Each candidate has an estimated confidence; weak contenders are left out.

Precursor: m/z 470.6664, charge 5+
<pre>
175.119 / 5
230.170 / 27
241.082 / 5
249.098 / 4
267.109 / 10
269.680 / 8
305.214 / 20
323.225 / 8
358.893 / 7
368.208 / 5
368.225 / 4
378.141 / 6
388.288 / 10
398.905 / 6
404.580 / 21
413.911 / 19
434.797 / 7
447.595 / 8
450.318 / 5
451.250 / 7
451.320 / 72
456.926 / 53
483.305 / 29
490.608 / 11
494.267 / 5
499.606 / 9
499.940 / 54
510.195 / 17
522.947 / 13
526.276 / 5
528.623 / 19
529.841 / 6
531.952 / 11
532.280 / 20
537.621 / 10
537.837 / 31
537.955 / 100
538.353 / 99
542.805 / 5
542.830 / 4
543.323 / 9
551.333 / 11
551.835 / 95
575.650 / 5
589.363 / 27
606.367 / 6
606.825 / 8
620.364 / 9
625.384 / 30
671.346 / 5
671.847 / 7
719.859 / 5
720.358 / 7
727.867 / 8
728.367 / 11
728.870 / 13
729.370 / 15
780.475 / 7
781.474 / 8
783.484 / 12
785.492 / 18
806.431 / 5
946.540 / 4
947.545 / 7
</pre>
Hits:
#1 (tmtpro)-K(tmtpro)NNHHEENISSK(tmtpro) - 99%
Mods: a TMTpro tag on the N-terminus, a TMTpro tag on K1 and a TMTpro tag on K12
Formula: C82[13C]21H168N24[15N]6O31
Theoretical neutral mass: 2348.3018 Da
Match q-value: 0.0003
Source protein: Spectrin alpha chain, non-erythrocytic 1 (Sptan1, P16546)
Residues: 1939-1950
Organism: Mus musculus
Measured neutral mass: 2348.296 Da
What each peak is:
ion	m/z
y1 +K(tmtpro)	451.320
y2 +S	538.353
y2++	269.680
y3 +S	625.384
b3++ +(tmtpro)-K(tmtpro)NN	483.305
b4++ +H	551.835
b4+++	368.225
b5++ +H	620.364
b5+++	413.911
b6+++ +E	456.926
b7+++ +E	499.940
b8++ +N	806.431
b8+++	537.955
b9+++ +I	575.650
b4-H2O++	542.830
b4-NH3++	543.323
int HE-H2O	249.098
int HE	267.109
int HEEN	510.195
tag ion	305.214

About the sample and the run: Sample source (organism): Mus musculus. Sample details: strain: C57BL/6J; material: embryonic heart ventricle; time: embryonic day 15.5; multiplexed genotypes: wild type and homozygous Actn2 p.Met228Thr (6 each). The protease here was trypsin. Acquisition instrument: Q Exactive HF.